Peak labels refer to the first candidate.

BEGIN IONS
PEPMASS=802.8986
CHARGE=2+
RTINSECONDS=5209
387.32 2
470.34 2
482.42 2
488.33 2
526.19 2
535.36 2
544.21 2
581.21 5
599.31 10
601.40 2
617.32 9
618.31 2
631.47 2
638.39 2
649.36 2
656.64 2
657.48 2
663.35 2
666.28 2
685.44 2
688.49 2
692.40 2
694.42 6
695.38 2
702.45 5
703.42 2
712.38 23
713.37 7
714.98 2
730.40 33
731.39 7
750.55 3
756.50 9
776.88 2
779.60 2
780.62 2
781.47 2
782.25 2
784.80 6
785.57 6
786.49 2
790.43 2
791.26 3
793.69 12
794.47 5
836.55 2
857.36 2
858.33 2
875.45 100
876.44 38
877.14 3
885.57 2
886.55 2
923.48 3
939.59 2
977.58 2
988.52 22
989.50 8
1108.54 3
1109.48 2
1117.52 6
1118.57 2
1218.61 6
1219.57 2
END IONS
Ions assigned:
y6: 649.36
y8: 875.45
y9: 988.52
y10: 1117.52
y11: 1218.61
b4: 387.32
b6: 617.32
b7: 730.40
y8-H2O: 857.36
b6-H2O: 599.31
b7-H2O: 712.38
p-H2O^2: 793.69
b6+i: 618.31
b7-H2O+i: 713.37
b7+i: 731.39
y8+i: 876.44
y9+i: 989.50
y10+i: 1118.57
y11+i: 1219.57
Assignment: TGVETEIPENFGGVR
How sure: 90%
Alternative assignments: none
Modifications: none | Molecular formula: C69H109N19O25 | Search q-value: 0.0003 | Neutral mass: 1603.783 Da | Residues the ladder does not order: T1-E4, P8-E9, N10-R15

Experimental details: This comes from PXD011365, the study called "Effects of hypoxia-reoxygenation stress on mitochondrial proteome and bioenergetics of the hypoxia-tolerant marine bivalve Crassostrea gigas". Sample source (organism): Magallana gigas. Experimental condition: material: gill mitochondria; extract: phosphoprotein-enriched mitochondrial proteins. For digestion, trypsin was used. The spectra were recorded with CID fragmentation. The fragment scans are low resolution (about ±0.5 m/z).